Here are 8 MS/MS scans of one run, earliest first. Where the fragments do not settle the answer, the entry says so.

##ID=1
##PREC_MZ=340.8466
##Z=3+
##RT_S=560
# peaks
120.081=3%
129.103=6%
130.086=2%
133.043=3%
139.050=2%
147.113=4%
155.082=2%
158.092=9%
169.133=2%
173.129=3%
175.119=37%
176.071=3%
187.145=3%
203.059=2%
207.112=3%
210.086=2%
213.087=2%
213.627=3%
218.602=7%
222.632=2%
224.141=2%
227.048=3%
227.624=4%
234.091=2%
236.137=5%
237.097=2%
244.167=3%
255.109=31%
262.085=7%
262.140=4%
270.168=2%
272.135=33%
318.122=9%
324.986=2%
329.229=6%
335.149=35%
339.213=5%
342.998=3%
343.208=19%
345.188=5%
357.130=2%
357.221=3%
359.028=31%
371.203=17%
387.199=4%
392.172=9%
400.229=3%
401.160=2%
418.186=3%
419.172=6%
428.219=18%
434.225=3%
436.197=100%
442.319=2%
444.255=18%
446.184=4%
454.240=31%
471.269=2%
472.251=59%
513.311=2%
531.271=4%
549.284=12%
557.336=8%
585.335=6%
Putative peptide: DRVTITC(cam)R, probability 0.99
PTMs: carbamidomethylation on C7; Bonds covered: 6 of 7
Peaks accounted for: 436.197 = y3 | 472.251 = b4 | 175.119 = y1 | 335.149 = y2 | 272.135 = b2 | 255.109 = b2-NH3 | 454.240 = b4-H2O | 343.208 = a3 | 444.255 = a4 | 371.203 = b3 | 549.284 = y4 | 318.122 = y2-NH3 | 158.092 = y1-NH3 | 557.336 = a5 | 262.085 = int. TC(cam) | 218.602 = y3^2+ | 419.172 = y3-NH3 | 585.335 = b5 | 339.213 = int. RVT-H2O | 227.624 = b4-H2O^2+ | 531.271 = y4-H2O | 418.186 = y3-H2O | 357.221 = int. RVT | 133.043 = imm. C(cam) | 210.086 = y3-NH3^2+ | 234.091 = int. TC(cam)-CO

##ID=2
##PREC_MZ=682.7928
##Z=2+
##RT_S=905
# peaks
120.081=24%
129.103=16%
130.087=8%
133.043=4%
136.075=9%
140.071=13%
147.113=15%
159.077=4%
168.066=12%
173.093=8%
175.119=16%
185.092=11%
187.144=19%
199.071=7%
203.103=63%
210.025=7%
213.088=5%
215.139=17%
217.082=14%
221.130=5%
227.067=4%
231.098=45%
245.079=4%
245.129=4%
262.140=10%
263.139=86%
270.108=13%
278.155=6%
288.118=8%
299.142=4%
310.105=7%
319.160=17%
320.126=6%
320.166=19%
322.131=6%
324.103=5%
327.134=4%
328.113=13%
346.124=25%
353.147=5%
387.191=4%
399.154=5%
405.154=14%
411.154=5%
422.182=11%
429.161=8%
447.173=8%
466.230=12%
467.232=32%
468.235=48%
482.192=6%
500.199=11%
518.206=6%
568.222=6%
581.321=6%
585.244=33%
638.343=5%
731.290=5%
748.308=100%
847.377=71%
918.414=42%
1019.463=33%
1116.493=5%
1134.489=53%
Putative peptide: SE(me)DTGIYYC(cam)SR, probability 0.85
PTMs: methylation on E2 and carbamidomethylation on C9; Bonds covered: 7 of 10
Peaks accounted for: 748.308 = y5 | 203.103 = a2 | 1134.489 = y9 | 231.098 = b2 | 918.414 = y7 | 585.244 = y4 | 1019.463 = y8 | 346.124 = b3 | 175.119 = y1 | 405.154 = y3-NH3 | 217.082 = int. DT | 328.113 = b3-H2O | 422.182 = y3 | 136.075 = imm. Y | 429.161 = b4-H2O | 447.173 = b4 | 199.071 = int. DT-H2O | 568.222 = y4-NH3 | 324.103 = int. YC(cam) | 213.088 = b2-H2O | 159.077 = int. TG | 299.142 = int. YY-CO | 133.043 = imm. C(cam) | 327.134 = int. YY

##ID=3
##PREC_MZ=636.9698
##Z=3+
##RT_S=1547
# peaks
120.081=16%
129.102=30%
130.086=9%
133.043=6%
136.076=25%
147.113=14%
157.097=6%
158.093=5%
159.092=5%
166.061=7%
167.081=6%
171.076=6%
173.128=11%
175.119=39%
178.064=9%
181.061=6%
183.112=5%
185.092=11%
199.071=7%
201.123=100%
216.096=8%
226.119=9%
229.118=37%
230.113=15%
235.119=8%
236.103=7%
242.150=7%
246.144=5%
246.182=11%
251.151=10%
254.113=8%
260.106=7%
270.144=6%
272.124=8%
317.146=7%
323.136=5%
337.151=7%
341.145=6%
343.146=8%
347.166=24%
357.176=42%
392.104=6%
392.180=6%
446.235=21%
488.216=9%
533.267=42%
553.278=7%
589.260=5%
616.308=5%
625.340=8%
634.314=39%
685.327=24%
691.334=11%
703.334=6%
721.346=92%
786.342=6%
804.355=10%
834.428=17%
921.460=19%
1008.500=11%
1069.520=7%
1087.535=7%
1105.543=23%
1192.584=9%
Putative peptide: no reliable match

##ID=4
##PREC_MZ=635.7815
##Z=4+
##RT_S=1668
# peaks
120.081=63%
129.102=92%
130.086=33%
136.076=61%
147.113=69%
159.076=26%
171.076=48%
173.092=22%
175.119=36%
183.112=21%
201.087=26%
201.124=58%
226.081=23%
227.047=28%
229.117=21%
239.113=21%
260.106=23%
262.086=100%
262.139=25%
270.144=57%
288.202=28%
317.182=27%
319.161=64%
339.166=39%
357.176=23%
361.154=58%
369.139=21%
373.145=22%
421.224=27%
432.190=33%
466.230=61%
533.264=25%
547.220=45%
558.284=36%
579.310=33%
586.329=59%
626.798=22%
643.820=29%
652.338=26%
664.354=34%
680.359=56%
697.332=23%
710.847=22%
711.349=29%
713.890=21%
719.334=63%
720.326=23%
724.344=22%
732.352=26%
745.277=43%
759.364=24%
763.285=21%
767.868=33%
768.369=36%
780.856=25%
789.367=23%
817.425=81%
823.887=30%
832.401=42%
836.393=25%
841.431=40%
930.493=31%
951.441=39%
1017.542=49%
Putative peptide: TC(cam)VADESAENC(cam)DK(carb)SLHTLFGDK, probability 0.85
PTMs: carbamidomethylation on C2, carbamidomethylation on C11 and carbamylation on K13; Bonds covered: 17 of 21; Protein match: Albumin (ALB, P02768)
Peaks accounted for: 262.086 = b2 | 129.102 = y1-H2O | 817.425 = y7 | 147.113 = y1 | 319.161 = y3 | 120.081 = imm. F | 466.230 = y4 | 361.154 = b3 | 201.124 = int. SL | 680.359 = y6 | 1017.542 = y9 | 547.220 = b5 | 745.277 = b7-H2O | 579.310 = y5 | 432.190 = b4 | 130.086 = y1-NH3 | 930.493 = y8 | 643.820 = y11-NH3^2+ | 201.087 = int. AE | 652.338 = y11^2+ | 159.076 = int. SA | 732.352 = y12^2+ | 780.856 = y13-NH3^2+ | 262.139 = y2 | 260.106 = int. C(cam)V | 789.367 = y13^2+ | 173.092 = int. AE-CO | 763.285 = b7 | 239.113 = int. HT | 183.112 = int. SL-H2O

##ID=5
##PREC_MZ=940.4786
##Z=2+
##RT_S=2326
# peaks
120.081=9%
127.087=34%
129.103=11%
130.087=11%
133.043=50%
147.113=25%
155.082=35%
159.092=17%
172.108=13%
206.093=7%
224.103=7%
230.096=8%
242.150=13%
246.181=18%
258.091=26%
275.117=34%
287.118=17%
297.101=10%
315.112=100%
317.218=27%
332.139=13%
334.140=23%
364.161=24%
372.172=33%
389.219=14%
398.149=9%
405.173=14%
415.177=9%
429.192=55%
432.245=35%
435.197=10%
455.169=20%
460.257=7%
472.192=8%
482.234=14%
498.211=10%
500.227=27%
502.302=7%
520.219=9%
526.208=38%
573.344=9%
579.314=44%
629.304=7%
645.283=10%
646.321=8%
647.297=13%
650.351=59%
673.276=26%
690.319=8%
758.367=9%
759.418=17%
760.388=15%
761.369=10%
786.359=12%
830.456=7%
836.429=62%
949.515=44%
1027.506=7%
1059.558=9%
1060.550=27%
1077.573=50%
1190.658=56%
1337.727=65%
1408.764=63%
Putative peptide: GPC(cam)R(cit)AFIQLWAFDAVK, probability 0.90
PTMs: carbamidomethylation on C3 and citrullination on R4; Bonds covered: 14 of 15; Protein match: Protein AMBP (AMBP, P02760)
Peaks accounted for: 315.112 = b3 | 1337.727 = y11 | 1408.764 = y12 | 836.429 = y7 | 650.351 = y6 | 1190.658 = y10 | 133.043 = imm. C(cam) | 1077.573 = y9 | 949.515 = y8 | 579.314 = y5 | 526.208 = b5-NH3 | 432.245 = y4 | 155.082 = b2 | 127.087 = a2 | 1060.550 = y9-NH3 | 317.218 = y3 | 673.276 = b6-NH3 | 258.091 = int. PC(cam) | 147.113 = y1 | 334.140 = int. AFD | 455.169 = b4-NH3 | 246.181 = y2 | 287.118 = a3 | 159.092 = imm. W | 389.219 = int. FIQ | 242.150 = int. IQ | 786.359 = b7-NH3 | 129.103 = y1-H2O | 130.087 = y1-NH3 | 297.101 = b3-H2O | 120.081 = imm. F | 520.219 = int. WAFD | 1059.558 = y9-H2O | 415.177 = int. PC(cam)R(cit) | 472.192 = b4 | 230.096 = int. PC(cam)-CO | 502.302 = int. FIQL | 1027.506 = b9-NH3 | 460.257 = int. AFIQ

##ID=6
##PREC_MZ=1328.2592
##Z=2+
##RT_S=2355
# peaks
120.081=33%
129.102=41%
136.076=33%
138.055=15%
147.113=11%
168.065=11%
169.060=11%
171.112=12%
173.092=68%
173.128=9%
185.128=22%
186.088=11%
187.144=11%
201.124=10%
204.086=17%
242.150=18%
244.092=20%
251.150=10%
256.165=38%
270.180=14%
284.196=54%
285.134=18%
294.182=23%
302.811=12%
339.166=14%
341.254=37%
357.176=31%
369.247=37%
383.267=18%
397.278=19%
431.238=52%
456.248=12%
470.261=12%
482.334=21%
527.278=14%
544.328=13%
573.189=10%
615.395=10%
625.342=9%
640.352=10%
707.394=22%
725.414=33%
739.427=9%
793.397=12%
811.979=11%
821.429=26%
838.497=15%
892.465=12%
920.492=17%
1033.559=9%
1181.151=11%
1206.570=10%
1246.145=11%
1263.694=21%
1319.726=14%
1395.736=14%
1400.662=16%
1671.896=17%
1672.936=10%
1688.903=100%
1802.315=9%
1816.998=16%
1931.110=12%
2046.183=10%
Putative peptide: VVGLIQDLKPNTIMVLVNYIHFK as its M+1 isotope, probability 0.99
PTMs: none; Bonds covered: 15 of 22; Protein match: Thyroxine-binding globulin (SERPINA7, P05543)
Peaks accounted for: 1688.903 = y14 | 284.196 = int. GLI | 431.238 = y3 | 129.102 = y1-H2O | 256.165 = b3 | 369.247 = b4 | 341.254 = a4 | 136.076 = imm. Y | 725.414 = b7 | 120.081 = imm. F | 357.176 = int. IQD | 821.429 = y6 | 294.182 = y2 | 707.394 = y5 | 482.334 = b5 | 1263.694 = y10 | 244.092 = int. QD | 383.267 = int. VGLI | 285.134 = int. HF | 242.150 = int. IQ | 920.492 = y7 | 1671.896 = y14-NH3 | 1816.998 = y15 | 838.497 = b8 | 270.180 = int. VGL | 544.328 = y4 | 1931.110 = b18-NH3 | 171.112 = int. GL | 470.261 = int. LIQD | 147.113 = y1 | 1181.151 = b21^2+ | 251.150 = int. IH | 739.427 = y12^2+

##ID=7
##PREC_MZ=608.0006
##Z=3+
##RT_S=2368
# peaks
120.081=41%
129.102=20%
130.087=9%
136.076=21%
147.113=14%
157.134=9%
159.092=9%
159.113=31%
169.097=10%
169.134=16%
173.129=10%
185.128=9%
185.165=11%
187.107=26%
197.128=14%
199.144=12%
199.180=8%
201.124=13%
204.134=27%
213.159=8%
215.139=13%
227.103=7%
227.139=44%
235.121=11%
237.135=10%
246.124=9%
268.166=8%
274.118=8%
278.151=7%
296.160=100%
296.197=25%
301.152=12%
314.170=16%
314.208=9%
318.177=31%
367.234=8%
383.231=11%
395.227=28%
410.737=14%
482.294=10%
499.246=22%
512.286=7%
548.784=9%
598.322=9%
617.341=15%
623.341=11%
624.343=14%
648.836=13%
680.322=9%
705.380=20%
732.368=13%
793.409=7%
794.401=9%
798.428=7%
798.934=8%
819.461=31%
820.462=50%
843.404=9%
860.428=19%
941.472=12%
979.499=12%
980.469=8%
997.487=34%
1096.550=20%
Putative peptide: (fo)-VVSVLTVVHQDWLNGK, probability 0.85
PTMs: formylation on the N-terminus; Bonds covered: 12 of 15; Protein match: Immunoglobulin heavy constant gamma 2 (IGHG2, P01859)
Peaks accounted for: 296.160 = b3-H2O | 227.139 = b2 | 997.487 = y8 | 318.177 = y3 | 395.227 = b4-H2O | 204.134 = y2 | 187.107 = y2-NH3 | 296.197 = int. VLT-H2O | 499.246 = y8^2+ | 705.380 = y12^2+ | 129.102 = y1-H2O | 1096.550 = y9 | 860.428 = y7 | 314.170 = b3 | 617.341 = y5 | 147.113 = y1 | 197.128 = int. LT-H2O | 732.368 = y6 | 201.124 = int. TV | 648.836 = y11^2+ | 215.139 = int. LT | 199.144 = a2 | 301.152 = y3-NH3 | 185.165 = int. VL-CO | 173.129 = int. TV-CO | 237.135 = int. VH | 159.092 = imm. W | 314.208 = int. VLT | 548.784 = y9^2+ | 843.404 = y7-NH3 | 130.087 = y1-NH3 | 213.159 = int. VL | 798.934 = y14^2+ isotope | 798.428 = y14^2+

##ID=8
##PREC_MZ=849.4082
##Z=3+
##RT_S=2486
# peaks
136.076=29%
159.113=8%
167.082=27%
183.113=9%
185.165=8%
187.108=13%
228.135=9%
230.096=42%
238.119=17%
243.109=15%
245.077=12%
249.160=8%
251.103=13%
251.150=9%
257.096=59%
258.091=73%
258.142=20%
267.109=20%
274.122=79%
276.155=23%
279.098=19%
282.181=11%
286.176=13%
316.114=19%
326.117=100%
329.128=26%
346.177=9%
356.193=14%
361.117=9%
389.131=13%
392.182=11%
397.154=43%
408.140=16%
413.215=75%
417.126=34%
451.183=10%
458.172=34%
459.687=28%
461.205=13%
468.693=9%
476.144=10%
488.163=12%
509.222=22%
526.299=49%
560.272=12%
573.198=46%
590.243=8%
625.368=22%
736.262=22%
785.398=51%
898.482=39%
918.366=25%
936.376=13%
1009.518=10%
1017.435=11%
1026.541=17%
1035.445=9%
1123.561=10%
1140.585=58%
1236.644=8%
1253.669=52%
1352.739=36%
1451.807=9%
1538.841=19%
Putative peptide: (fo)-MPC(cam)AEDYLSVVLNQLC(cam)VLHEK, probability 0.85
PTMs: formylation on the N-terminus, carbamidomethylation on C3 and carbamidomethylation on C16; Bonds covered: 15 of 20; Protein match: Albumin (ALB, P02768)
Peaks accounted for: 274.122 = int. LC(cam) | 413.215 = y3 | 258.091 = int. PC(cam) | 257.096 = b2 | 1140.585 = y9 | 1253.669 = y10 | 785.398 = y6 | 526.299 = y4 | 573.198 = int. PC(cam)AED | 230.096 = int. PC(cam)-CO | 898.482 = y7 | 1352.739 = y11 | 458.172 = int. PC(cam)AE | 417.126 = b3 | 136.076 = imm. Y | 329.128 = int. PC(cam)A | 276.155 = y2 | 625.368 = y5 | 736.262 = int. PC(cam)AEDY | 267.109 = int. HE | 258.142 = y2-H2O | 279.098 = int. DY | 1538.841 = y13 | 316.114 = int. AED | 1026.541 = y8 | 408.140 = int. EDY | 243.109 = int. NQ | 356.193 = int. LNQ | 187.108 = int. SV | 286.176 = int. SVV | 389.131 = a3 | 251.103 = int. DY-CO | 245.077 = int. ED | 488.163 = b4 | 392.182 = int. DYL | 1009.518 = y8-NH3 | 1123.561 = y9-NH3 | 476.144 = int. C(cam)AED | 1451.807 = y12 | 228.135 = int. LN | 251.150 = int. LH | 361.117 = int. C(cam)AE | 1236.644 = y10-NH3 | 159.113 = int. SV-CO

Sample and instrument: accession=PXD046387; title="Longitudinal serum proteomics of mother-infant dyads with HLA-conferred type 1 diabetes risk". Sample organism: Homo sapiens. Serum proteomes were profiled longitudinally in mother-infant dyads with HLA-conferred type 1 diabetes susceptibility, where infants were weaned to extensively hydrolyzed or regular infant formula. Maternal samples were taken in pregnancy, at delivery and postpartum, and infant samples from cord blood onward, to study feeding effects, dyad correlations and perinatal and age-related changes. Experimental condition: material: cord blood serum; clinical group: HLA-conferred type 1 diabetes risk; time: birth. Digestion protease: trypsin. Acquisition: HCD on Q Exactive HF.